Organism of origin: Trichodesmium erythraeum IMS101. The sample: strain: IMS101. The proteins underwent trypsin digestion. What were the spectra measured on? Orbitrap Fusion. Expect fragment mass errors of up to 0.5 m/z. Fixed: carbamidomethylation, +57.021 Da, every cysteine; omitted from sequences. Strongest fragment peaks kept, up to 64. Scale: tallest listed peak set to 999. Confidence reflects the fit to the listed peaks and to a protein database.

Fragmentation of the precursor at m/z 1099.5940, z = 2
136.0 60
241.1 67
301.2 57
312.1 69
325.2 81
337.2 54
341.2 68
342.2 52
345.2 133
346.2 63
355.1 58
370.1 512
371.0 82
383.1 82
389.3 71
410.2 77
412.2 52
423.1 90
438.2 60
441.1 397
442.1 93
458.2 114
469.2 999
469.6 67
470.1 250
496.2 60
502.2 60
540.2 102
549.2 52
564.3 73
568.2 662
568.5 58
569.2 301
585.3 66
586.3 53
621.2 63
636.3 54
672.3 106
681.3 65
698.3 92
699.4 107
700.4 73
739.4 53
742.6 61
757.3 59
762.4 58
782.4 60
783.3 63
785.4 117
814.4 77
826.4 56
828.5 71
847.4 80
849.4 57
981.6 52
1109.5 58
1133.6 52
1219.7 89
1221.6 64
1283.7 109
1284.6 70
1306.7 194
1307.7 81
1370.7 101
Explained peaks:
ion	m/z
y3 +PTK	345.2
y4 +L	458.2
y6 +LQ	699.4
y11	1283.7
y12 +S	1370.7
b2 +[Gln->pyro-Glu]-QE	241.1
b3 +E	370.1
b4 +V	469.2
b5 +V	568.2
b6 +L	681.3
b10-NH3	1109.5
b11-H2O	1221.6
a4	441.1
a5	540.2
b3 isotope	371.0
y11 isotope	1284.6
Peptide: [Gln->pyro-Glu]-QEEVVLFSPNLLM[Oxidation]LQLPTK 99%
PTMs: cyclisation to pyroglutamate on the N-terminus and oxidation on M13 | Molecular formula: C101H164N22O30S | Monoisotopic mass: 2197.1704 Da | Mass error: +1.4 ppm | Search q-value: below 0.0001 | From protein: Uncharacterized protein (Tery_3548, Q10YP0) | Observed mass: 2197.173 Da